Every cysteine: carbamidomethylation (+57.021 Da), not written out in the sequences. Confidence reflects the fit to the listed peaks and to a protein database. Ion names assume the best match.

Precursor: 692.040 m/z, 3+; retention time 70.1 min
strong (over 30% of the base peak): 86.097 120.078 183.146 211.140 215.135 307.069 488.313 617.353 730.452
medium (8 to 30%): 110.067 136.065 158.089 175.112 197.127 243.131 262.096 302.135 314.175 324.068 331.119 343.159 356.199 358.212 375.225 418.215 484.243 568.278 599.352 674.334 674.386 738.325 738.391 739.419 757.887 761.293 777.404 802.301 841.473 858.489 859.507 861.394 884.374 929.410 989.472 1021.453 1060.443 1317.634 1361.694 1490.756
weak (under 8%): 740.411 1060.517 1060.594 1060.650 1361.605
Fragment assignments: Imm-L/I at 86.097, Imm-F at 120.078, y1-NH3 at 158.089, y1 at 175.112, int LP-CO at 183.146, int LP at 211.140, a2 at 215.135, b2 at 243.131, int TAE at 302.135, int SDQ at 331.119, y3-NH3 at 358.212, y3 at 375.225, y4 at 488.313, y5-H2O at 599.352, y5 at 617.353, y6 at 730.452, y7-NH3 at 841.473, y7 at 858.489, y9 at 1060.594, y12 at 1361.694, y13-H2O at 1490.756
Candidate: ELLPIFTAESDQLELLSR
Estimated confidence: 99%
Also possible: none
Calculated monoisotopic mass: 2073.0994 Da; Matched intensity: 60%; Order not shown by the fragments: E1-L2, L3-F6, T7-E9, S10-D11, L16-S17

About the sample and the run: Enzyme: trypsin.